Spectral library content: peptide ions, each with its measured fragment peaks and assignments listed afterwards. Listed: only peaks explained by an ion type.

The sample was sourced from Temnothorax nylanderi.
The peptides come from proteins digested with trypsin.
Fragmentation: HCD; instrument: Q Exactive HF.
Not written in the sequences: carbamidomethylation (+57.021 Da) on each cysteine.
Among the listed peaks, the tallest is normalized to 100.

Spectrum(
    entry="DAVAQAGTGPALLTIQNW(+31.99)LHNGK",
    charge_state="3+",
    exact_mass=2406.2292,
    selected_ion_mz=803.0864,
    mz=np.array([169.097,171.113,172.109,187.071,200.103,226.118,258.147,282.182,286.139,299.171,318.178,327.166,357.179,455.235,568.320,678.356,786.378,818.947,847.454,900.448,926.496,953.496,962.011,1011.471,1028.489,1141.577,1225.604,1242.630,1338.665,1355.686,1468.798,1636.869,1693.922]),
    h=np.array([14,15,14,82,43,16,10,16,100,12,21,13,32,25,16,9,11,34,15,29,22,13,18,19,38,39,15,85,12,58,26,20,11]),
    ann=["int PA","int AV","int AQ-CO","b2+","int AQ","int GPA","a3+","int PAL","b3+","int VAQ","y3+","int TGPA","b4+","y4+","y5+","y11++","y6+","y14++","y15++","y7+","y17++","y18-NH3++","y18++","y8-NH3+","y8+","y9+","y10-NH3+","y10+","y11-NH3+","y11+","y12+","y14+","y15+"]
)
Match probability: 90%

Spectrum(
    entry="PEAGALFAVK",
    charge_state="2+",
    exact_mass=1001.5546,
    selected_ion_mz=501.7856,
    mz=np.array([120.081,129.103,130.086,147.113,199.108,219.113,227.103,246.182,261.160,298.140,313.188,317.218,329.148,332.198,398.206,426.200,464.287,511.290,539.282,577.371,686.353,705.430,757.394,776.469,887.496,905.505]),
    h=np.array([31,27,32,46,100,7,63,20,5,16,8,19,7,8,7,10,17,8,15,7,8,13,5,37,5,29]),
    ann=["F immonium","y1-H2O+","y1-NH3+","y1+","a2+","int FA","b2+","y2+","int LF","b3+","int AGAL","y3+","int EAGA","int ALF","a5+","b5+","y4+","a6+","b6+","y5+","b7+","y7+","b8+","y8+","y9-H2O+","y9+"]
)
Match probability: 99%